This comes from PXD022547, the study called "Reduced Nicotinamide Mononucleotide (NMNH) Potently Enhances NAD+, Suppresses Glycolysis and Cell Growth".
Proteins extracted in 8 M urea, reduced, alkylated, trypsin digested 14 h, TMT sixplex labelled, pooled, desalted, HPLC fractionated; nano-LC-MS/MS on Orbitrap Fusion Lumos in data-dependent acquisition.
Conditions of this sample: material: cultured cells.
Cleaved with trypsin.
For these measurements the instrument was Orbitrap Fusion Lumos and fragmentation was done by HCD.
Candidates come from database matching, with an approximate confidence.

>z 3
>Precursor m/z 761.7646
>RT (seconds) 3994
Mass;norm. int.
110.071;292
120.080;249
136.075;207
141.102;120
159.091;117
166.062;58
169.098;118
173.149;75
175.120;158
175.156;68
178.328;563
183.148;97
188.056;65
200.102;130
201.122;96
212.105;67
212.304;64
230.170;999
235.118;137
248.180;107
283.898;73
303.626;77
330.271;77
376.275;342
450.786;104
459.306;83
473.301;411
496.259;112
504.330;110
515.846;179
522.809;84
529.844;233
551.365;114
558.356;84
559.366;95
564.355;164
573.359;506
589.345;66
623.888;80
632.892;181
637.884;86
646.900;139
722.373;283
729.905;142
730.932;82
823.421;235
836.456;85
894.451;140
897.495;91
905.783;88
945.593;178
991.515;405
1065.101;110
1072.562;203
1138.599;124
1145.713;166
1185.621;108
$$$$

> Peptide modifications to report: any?
Yes. Mods: a TMT 6/10/11-plex tag on the N-terminus, a TMT 6/10/11-plex tag on K2, carbamidomethylation on C12, deamidation on Q13 and a TMT 6/10/11-plex tag on K14.

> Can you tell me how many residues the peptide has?
Its length is 14 residues.

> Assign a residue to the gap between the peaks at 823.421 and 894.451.
The match is alanine (A): gap 71.030, residue mass 71.037.

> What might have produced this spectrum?
(+229.16)-MK(+229.16)LNISFPATGC(+57.02)Q(+0.98)K(+229.16)
Chance of being right: 90%
Other candidates: none close

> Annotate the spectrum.
376.28 = y1; 722.37 = y4; 823.42 = y5; 894.45 = y6; 991.52 = y7; 496.26 = y7^2; 945.59 = b4; 473.30 = b4^2; 529.84 = b5^2; 1145.71 = b6; 573.36 = b6^2; 646.90 = b7^2; 730.93 = b9^2; 564.36 = b6-18^2; 637.88 = b7-18^2; 141.10 = internal PA-28; 169.10 = internal PA; 201.12 = internal IS; 120.08 = imm. F; 230.17 = cleaved tag